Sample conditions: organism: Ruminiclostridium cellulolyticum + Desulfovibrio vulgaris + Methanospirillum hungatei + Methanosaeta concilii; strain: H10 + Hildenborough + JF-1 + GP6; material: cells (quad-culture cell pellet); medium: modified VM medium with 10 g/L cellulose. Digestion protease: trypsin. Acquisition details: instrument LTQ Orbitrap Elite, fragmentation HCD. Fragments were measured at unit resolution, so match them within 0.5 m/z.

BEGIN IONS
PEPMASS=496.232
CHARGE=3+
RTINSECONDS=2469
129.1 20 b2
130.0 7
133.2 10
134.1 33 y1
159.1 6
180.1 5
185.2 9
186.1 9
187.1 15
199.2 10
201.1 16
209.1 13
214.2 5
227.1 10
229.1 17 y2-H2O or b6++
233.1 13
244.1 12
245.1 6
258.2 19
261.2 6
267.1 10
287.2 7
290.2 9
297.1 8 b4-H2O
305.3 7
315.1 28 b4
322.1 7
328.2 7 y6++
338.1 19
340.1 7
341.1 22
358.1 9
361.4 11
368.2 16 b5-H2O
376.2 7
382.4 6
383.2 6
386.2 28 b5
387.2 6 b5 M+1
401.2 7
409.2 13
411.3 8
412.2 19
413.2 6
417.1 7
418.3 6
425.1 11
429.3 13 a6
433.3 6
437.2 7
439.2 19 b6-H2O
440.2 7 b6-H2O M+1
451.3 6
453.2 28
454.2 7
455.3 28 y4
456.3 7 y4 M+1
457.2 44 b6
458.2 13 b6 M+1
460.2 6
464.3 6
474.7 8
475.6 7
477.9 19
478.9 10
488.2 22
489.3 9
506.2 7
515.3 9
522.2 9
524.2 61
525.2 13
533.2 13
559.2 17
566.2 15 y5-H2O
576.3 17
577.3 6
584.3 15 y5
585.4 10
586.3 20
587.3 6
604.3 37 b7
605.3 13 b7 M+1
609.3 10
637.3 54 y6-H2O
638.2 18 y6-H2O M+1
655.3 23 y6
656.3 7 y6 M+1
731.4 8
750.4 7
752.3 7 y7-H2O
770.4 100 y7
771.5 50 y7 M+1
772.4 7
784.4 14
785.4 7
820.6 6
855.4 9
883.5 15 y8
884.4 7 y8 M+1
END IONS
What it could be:
#1 AGGEAAFIDAEHALD (prob. 0.99)
PTMs: none; Calculated monoisotopic mass: 1485.6736 Da; Explained intensity: 46%; Bonds covered: 10 of 14; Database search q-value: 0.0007; Organism: Ruminiclostridium cellulolyticum